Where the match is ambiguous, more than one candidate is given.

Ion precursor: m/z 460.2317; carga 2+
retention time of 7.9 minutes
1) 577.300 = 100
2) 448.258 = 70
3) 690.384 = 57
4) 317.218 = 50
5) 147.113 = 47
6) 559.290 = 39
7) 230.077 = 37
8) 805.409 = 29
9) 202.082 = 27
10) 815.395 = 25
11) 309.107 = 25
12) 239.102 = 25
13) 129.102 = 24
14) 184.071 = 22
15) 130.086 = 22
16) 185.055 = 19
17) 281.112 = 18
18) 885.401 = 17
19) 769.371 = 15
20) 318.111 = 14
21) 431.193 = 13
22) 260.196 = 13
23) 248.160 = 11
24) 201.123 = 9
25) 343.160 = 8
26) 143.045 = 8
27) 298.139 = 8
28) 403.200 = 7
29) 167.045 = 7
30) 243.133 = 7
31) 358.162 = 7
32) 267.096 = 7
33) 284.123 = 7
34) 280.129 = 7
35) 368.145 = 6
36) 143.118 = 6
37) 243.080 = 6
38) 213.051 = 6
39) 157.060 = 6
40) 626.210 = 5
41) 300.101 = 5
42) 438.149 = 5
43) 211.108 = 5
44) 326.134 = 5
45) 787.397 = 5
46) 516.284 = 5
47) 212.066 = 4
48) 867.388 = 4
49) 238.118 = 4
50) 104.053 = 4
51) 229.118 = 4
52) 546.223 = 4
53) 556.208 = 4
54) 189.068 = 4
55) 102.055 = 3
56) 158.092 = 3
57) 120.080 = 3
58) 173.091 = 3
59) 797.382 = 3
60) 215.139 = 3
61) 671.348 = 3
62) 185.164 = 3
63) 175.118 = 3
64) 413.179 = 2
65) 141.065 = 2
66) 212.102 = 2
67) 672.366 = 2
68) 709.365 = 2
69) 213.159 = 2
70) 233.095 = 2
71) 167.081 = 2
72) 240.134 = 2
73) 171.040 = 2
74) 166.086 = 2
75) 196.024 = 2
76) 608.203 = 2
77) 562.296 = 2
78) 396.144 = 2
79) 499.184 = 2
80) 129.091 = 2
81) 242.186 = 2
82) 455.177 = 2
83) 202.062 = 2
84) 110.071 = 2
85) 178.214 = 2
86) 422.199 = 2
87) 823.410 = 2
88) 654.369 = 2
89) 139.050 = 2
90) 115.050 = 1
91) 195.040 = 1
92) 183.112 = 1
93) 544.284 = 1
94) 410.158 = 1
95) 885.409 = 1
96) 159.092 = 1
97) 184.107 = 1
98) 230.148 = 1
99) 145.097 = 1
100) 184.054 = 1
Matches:
  NDLEMGIK | 99%
Formula: C38H66N10O14S | Mass error: +0.8 ppm | Share of listed intensity explained: 63% | Backbone bonds with an ion: 7 of 7 | Observed mass: 918.449 Da | Order not fixed by the main ion series: none
Fragment ions:
102.06,immonium E
104.05,immonium M
129.10,y1-H2O
130.09,y1-NH3
147.11,y1
189.07,internal MG
201.12,internal DL-CO
202.08,a2
212.07,b2-H2O
213.05,b2-NH3
215.14,internal LE-CO
229.12,internal DL
230.08,b2
242.19,y2-H2O
243.13,internal LE
260.20,y2
300.10,internal EMG-H2O
317.22,y3
318.11,internal EMG
326.13,b3-NH3
343.16,b3
358.16,internal DLE
431.19,internal LEMG
448.26,y4
455.18,b4-NH3
559.29,y5-H2O
577.30,y5
690.38,y6
787.40,y7-H2O
805.41,y7

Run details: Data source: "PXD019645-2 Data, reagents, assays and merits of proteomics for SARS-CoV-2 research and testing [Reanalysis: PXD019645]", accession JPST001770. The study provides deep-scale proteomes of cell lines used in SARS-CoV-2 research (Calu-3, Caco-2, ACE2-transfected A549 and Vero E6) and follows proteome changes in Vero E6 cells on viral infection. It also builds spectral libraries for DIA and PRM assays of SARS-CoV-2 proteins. The peptides result from digestion with trypsin. Measurements were performed with Orbitrap Fusion Lumos as the instrument.